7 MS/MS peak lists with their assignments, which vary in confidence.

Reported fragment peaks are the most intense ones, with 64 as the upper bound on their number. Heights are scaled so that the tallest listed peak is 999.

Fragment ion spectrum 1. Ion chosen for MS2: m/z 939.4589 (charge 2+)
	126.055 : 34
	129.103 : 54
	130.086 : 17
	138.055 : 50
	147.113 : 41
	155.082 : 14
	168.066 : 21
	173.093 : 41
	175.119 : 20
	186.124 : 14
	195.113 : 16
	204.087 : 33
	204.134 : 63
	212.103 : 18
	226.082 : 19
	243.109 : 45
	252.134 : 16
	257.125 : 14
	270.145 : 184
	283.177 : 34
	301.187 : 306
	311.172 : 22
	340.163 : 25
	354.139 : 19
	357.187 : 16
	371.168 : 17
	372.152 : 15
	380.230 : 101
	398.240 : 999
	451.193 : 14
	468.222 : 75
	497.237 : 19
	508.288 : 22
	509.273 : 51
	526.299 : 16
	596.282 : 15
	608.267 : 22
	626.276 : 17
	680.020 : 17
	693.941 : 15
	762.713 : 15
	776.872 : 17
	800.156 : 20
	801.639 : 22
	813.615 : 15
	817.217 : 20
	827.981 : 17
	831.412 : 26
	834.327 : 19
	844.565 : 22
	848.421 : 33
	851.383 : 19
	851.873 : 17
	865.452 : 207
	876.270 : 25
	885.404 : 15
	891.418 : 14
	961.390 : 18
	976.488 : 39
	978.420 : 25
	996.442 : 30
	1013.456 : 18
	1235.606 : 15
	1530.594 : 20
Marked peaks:
y4 398.240
y3 301.187
y8 865.452
y4-H2O 380.230
int(NQQP) 468.222
y2 204.134
y1-H2O 129.103
y5-NH3 509.273
int(NQ) 243.109
y1 147.113
y9-NH3 976.488
y3-H2O 283.177
y8-NH3 848.421
b9-NH3 996.442
int(QPN) 340.163
int(NQE-H2O) 354.139
b5-NH3 497.237
int(PN) 212.103
b9 1013.456
int(NQQ) 371.168
y1-NH3 130.086
b6-NH3 626.276
int(PPG) 252.134
int(PP) 195.113
y5 526.299
y11 1235.606
int(NQE) 372.152
b8 885.404
int(QQ) 257.125
int(PG) 155.082
y2-H2O 186.124
Top candidate: LGTNQENQQPNQQPPGK, high
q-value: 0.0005
Protein: Kinesin-like protein KIF20A (KIF20A, O95235)

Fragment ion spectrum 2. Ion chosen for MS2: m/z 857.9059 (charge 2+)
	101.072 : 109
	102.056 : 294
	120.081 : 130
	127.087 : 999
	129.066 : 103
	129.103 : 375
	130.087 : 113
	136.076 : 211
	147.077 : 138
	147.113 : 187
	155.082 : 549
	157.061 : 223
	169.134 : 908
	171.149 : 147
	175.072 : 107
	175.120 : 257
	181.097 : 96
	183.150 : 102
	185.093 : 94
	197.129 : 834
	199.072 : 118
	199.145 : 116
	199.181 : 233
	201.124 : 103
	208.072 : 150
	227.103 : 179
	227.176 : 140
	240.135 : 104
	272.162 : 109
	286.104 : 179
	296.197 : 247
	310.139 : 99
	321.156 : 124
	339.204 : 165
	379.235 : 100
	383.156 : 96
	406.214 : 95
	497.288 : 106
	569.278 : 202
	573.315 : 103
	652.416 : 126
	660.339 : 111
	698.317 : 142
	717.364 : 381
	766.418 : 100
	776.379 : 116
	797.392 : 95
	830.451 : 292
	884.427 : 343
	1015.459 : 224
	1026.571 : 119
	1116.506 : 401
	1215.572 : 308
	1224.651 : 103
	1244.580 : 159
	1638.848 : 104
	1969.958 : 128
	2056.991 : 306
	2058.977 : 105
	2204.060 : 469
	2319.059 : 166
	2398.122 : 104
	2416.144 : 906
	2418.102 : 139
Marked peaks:
y9 1116.506
y1-H2O 129.103
y7 884.427
y10 1215.572
imm E 102.056
int(PVV) 296.197
y8 1015.459
b2-H2O 157.061
imm Y 136.076
y4 569.278
y1 147.113
b3-H2O 286.104
y5 698.317
a2 147.077
y1-NH3 130.087
imm Q 101.072
b2 175.072
b4-H2O 383.156
y3 406.214
y6 797.392
Top candidate: SSEPVVTMSVEYQMK, high
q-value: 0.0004
Protein: Protein SON (SON, P18583)

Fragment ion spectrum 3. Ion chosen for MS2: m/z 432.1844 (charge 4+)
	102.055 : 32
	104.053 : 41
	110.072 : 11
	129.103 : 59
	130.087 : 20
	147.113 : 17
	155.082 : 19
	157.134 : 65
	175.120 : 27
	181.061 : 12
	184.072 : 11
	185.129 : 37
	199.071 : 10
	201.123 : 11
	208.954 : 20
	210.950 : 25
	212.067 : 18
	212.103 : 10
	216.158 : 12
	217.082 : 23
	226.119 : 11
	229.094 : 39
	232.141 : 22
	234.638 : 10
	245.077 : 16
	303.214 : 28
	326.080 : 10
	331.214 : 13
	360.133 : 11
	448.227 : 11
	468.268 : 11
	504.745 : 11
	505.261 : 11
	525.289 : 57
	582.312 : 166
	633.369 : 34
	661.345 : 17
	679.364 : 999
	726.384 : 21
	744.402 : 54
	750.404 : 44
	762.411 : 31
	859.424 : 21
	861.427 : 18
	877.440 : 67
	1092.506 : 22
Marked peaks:
y7 877.440
y1-H2O 129.103
y6-H2O 744.402
imm M 104.053
b2 229.094
y5 633.369
imm E 102.055
y6 762.411
y2 303.214
y7-H2O 859.424
y1-NH3 130.087
b2-NH3 212.067
y1 147.113
y3²⁺ 216.158
y8²⁺ 504.745
b3 360.133
Top candidate: NNMDENMDESDKRK, high
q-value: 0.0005
Protein: Nucleosome-remodeling factor subunit BPTF (BPTF, Q12830)

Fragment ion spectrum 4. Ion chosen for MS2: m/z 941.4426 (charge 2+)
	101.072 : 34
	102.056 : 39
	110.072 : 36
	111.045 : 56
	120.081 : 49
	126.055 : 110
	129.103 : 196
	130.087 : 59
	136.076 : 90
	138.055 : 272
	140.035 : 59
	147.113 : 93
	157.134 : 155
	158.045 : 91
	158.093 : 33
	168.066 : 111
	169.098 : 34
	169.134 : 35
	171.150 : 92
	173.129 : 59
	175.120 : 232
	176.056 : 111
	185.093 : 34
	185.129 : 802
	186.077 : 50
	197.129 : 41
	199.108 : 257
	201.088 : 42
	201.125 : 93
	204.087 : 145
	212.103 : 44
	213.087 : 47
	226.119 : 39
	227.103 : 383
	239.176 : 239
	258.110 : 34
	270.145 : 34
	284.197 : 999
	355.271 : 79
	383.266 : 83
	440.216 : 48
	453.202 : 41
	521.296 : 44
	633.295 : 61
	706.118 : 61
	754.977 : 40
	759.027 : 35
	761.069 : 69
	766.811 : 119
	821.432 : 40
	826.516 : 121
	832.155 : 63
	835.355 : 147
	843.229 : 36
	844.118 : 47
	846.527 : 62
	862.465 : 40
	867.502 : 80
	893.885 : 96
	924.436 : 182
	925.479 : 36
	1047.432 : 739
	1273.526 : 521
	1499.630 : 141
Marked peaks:
b3 284.197
b2 185.129
y9 1047.432
y11 1273.526
int(PE) 227.103
int(PE-CO) 199.108
y1 175.120
a2 157.134
y7 835.355
y13 1499.630
b4 383.266
a4 355.271
y5 633.295
int(PD) 213.087
int(VP) 197.129
int(PEPE) 453.202
imm E 102.056
int(VP-CO) 169.134
int(PD-CO) 185.093
imm Q 101.072
int(QE) 258.110
y1-NH3 158.093
Top candidate: ALVVPEPEPDSDSNQER, high
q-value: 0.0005
Protein: E3 ubiquitin-protein ligase BRE1A (RNF20, Q5VTR2)

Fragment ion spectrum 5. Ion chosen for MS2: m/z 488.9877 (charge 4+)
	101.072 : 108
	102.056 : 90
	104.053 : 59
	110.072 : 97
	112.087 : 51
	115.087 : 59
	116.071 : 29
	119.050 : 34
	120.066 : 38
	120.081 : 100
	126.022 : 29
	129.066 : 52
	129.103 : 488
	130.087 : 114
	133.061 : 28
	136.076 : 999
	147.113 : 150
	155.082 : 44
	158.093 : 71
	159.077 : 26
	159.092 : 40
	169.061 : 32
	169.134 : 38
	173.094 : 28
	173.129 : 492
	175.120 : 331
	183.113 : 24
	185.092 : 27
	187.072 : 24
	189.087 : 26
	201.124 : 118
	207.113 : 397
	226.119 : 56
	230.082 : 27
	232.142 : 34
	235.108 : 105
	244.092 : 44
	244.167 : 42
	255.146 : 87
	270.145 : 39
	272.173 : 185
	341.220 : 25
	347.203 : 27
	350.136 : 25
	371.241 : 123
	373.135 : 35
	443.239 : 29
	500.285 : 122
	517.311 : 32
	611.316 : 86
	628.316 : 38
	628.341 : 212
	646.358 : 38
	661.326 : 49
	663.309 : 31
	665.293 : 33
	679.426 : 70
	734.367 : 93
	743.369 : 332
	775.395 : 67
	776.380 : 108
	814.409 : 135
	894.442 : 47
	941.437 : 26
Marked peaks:
y1 175.120
a2 101.072
y1-NH3 158.093
b2 129.066
imm R-NH3 112.087
y2 232.142
y5 443.239
Top candidate: GAAAAAAASGAAGGGGGGAGAGAPGGGR, low

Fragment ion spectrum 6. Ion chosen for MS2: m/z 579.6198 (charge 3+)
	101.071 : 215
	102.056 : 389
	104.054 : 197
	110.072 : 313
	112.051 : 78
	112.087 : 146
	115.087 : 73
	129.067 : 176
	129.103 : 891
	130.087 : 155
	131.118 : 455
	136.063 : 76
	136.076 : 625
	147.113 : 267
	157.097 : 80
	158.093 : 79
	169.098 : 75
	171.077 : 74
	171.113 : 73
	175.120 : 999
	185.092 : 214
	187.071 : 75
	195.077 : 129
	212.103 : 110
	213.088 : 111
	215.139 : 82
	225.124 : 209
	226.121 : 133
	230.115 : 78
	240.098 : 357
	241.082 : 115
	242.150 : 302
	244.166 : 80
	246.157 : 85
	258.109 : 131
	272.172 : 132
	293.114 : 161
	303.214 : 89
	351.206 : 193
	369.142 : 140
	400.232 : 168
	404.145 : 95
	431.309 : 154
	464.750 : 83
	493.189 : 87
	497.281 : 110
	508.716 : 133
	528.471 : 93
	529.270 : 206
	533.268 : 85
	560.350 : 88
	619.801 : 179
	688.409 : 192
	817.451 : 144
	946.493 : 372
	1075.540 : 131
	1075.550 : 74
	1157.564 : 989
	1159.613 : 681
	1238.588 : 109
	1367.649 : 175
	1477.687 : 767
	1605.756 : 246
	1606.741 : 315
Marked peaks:
y1 175.120
y11-H2O 1477.687
imm Y 136.076
imm E 102.056
y7 946.493
int(QE-H2O) 240.098
y12-NH3 1606.741
b2 242.150
y12-H2O 1605.756
imm Q 101.071
b2-NH3 225.124
y8-H2O²⁺ 529.270
y5 688.409
y9²⁺ 619.801
y10 1367.649
int(EY) 293.114
y3 431.309
imm R-NH3 112.087
y6 817.451
y8 1075.540
int(QE) 258.109
y9 1238.588
y2 303.214
y4 560.350
y7-H2O²⁺ 464.750
y1-NH3 158.093
int(QE-CO) 230.115
Top candidate: IQQEYEEEQEKKR, high
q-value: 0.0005
Protein: Centrosome and spindle pole-associated protein 1 (CSPP1, Q1MSJ5)

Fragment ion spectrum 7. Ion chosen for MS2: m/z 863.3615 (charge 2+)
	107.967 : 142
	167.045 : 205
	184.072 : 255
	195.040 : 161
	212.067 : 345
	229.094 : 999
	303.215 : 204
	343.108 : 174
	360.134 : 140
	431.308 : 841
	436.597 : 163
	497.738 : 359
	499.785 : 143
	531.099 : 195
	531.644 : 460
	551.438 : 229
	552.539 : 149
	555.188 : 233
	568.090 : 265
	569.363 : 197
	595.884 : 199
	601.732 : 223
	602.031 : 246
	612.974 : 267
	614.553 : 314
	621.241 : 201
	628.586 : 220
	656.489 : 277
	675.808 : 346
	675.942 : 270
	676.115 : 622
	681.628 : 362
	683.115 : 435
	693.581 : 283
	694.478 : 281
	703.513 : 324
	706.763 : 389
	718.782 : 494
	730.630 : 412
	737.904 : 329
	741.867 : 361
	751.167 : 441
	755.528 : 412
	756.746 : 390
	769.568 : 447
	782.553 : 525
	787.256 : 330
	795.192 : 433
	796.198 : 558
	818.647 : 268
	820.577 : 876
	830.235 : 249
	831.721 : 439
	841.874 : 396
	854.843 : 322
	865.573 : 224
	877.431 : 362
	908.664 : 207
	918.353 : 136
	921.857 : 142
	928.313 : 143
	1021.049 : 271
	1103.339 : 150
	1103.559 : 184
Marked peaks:
b2 229.094
y3 431.308
y7 877.431
b2-NH3 212.067
precursor-NH3²⁺ 854.843
y2 303.215
b3-NH3 343.108
b3 360.134
Top candidate: NNMDENMDESDKRK, fairly high
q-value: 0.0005
Protein: Nucleosome-remodeling factor subunit BPTF (BPTF, Q12830)

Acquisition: Species: Homo sapiens. The study maps chromatin-bound STAG1 (SA1) interaction partners in HCT116 cells with and without acute auxin-induced RAD21 (cohesin) degradation. SA1 immunoprecipitations from untreated, auxin-treated, control siRNA and SA1 siRNA cells, plus IgG mock pulldowns, were compared by label-free quantification in three biological replicates. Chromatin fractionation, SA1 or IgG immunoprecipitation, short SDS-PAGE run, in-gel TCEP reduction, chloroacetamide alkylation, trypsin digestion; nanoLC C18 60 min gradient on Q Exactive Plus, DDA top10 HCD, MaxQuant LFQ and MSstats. Protein digestion was performed with trypsin. Note that fragments of known charge are reported as if singly charged.